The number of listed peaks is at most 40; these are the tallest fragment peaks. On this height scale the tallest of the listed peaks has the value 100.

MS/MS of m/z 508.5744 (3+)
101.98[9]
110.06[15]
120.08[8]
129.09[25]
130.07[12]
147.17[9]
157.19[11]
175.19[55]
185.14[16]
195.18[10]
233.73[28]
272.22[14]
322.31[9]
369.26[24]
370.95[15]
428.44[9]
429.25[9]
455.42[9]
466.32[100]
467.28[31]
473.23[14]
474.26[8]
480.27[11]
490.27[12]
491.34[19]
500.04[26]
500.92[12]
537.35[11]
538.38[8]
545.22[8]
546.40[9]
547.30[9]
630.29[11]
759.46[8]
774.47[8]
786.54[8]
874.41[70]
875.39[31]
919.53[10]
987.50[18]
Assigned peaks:
175.19  y1 +R
272.22  y2 +P
369.26  y3 +P
185.14  y3++
466.32  y4 +P
233.73  y4++
537.35  y5 +A
630.29  b6
759.46  b7 +E
874.41  b8 +D
987.50  b9 +L
157.19  y1-H2O
467.28  y4 M+1
875.39  b8 M+1
Assignment: GGERDDEDLAPPPR
Probability: 0.99
Theoretical neutral mass: 1522.7012 Da
Precursor error: +0.1 ppm
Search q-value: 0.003
Source protein: Micronemal protein 8 (MIC8, Q9BIM7)
Species: Toxoplasma gondii
Observed mass: 1522.701 Da
Residues whose order the peaks leave open: G1-D6

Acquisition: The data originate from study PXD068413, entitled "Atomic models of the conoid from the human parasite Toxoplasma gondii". Source species: Toxoplasma gondii. The protease here was trypsin. Acquisition instrument: Orbitrap Eclipse. MS2 resolution: low (0.5 m/z tolerance).